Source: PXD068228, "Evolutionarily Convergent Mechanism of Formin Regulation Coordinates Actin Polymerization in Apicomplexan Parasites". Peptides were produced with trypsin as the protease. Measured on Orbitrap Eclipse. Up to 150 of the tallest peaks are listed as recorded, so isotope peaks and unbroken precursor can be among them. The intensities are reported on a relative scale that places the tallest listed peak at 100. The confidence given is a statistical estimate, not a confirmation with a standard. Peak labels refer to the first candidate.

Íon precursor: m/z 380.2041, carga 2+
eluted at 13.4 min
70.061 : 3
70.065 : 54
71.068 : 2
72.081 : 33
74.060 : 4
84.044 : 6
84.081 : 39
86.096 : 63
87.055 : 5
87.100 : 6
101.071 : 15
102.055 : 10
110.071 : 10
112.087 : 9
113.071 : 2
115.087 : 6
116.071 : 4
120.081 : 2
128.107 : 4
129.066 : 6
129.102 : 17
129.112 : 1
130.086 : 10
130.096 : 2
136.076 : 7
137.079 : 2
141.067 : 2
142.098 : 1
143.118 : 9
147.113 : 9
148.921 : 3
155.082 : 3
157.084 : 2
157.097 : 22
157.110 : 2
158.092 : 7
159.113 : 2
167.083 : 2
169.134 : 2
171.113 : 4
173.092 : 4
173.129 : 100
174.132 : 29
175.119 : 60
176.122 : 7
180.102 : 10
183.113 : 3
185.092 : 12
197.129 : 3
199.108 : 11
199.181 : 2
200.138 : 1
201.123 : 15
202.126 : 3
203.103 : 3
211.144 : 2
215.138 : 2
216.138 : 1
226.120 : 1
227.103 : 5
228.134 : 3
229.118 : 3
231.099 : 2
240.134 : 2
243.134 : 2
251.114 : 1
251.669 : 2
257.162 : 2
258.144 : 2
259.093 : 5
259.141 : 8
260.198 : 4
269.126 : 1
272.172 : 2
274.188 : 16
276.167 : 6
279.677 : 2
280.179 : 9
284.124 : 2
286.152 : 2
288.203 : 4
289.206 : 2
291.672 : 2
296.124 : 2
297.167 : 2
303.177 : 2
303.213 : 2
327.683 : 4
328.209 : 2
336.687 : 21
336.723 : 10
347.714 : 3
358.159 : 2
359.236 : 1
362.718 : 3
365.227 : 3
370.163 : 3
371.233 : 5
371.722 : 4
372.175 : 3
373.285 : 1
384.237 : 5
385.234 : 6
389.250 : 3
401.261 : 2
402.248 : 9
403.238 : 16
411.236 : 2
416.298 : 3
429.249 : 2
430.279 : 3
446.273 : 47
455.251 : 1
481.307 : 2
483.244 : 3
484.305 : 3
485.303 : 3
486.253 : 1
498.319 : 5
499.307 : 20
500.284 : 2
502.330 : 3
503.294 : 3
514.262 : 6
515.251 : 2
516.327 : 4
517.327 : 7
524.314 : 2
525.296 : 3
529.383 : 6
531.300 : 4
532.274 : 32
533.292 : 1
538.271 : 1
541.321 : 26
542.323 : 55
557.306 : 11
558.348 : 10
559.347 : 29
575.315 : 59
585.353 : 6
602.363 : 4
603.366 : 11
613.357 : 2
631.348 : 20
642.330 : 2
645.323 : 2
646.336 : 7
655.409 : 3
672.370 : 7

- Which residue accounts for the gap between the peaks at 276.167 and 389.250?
  gap=113.083; residue=leucine or isoleucine (L/I); residue mass=113.084

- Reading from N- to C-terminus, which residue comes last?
  R, arginine.

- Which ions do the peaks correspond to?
  86.096 immonium L/I, 175.119 y1, 575.315 y5, 70.065 immonium P, 446.273 y4, 157.097 a2, 336.687 y6(2+), 185.092 b2, 557.306 y5-18, 102.055 immonium E, 112.087 immonium R-17, 259.141 y2-17, 176.122 y1 M+1, 158.092 y1-17, 672.370 y6, 87.100 immonium L/I M+1, 276.167 y2, 84.044 immonium E-18, 327.683 y6-18(2+), 74.060 immonium T, 389.250 y3, 429.249 y4-17, 296.124 b3-18, 71.068 immonium P M+1, 157.110 y1-18, 284.124 int PEG, 167.083 b2-18, 129.112 immonium R

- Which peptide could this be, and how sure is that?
  SPEGLTR
Certainty: high
Competing matches: n/a

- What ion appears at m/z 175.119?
  At m/z 175.119 the ion is y1, which denotes the last residue (R), charge 1+.

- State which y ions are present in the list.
  y1, y2, y3, y4, y5 and y6.

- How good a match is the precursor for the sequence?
  Calculation gives m/z 380.2034, hence an error of +1.8 ppm.